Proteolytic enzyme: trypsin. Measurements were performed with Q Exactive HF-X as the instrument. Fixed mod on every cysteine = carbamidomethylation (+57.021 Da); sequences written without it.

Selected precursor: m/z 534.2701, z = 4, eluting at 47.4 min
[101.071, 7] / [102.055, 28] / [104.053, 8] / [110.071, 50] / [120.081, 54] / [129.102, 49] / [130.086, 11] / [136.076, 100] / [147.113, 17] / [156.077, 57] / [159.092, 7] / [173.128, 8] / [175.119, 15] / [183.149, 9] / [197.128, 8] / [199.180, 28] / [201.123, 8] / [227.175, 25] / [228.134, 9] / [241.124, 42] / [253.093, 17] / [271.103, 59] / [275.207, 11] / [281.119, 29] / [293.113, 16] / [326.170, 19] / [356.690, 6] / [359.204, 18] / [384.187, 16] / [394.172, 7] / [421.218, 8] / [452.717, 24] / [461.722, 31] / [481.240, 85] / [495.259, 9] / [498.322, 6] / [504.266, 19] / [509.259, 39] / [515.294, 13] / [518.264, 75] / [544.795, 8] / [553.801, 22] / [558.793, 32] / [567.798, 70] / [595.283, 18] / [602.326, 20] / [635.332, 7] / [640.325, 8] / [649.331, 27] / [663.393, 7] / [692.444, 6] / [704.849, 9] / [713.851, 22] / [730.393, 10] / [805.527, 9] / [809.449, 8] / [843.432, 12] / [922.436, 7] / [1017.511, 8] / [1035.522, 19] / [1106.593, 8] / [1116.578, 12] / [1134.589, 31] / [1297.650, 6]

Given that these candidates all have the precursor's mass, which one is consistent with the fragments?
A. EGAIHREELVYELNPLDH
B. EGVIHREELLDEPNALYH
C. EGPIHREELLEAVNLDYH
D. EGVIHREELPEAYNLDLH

Chosen: A (EGAIHREELVYELNPLDH).

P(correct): 99%
Fragment ions: 136.076: Imm-Y, 481.240: y(4), 518.264: b(9)²⁺, 567.798: b(10)²⁺, 271.103: y(2), 156.077: y(1), 110.071: Imm-H, 241.124: y(4)²⁺, 509.259: b(9)-H2O²⁺, 558.793: b(10)-H2O²⁺, 1134.589: b(10), 461.722: b(8)²⁺, 102.055: a(1), 649.331: b(11)²⁺, 452.717: b(8)-H2O²⁺, 713.851: b(12)²⁺, 326.170: int PLD, 1035.522: b(9), 595.283: y(5), 253.093: y(2)-H2O, 293.113: int YE, 384.187: y(3), 1116.578: b(10)-H2O, 704.849: b(12)-H2O²⁺, 228.134: int LN, 640.325: b(11)-H2O²⁺, 1106.593: a(10), 1017.511: b(9)-H2O, 922.436: b(8), 1297.650: b(11)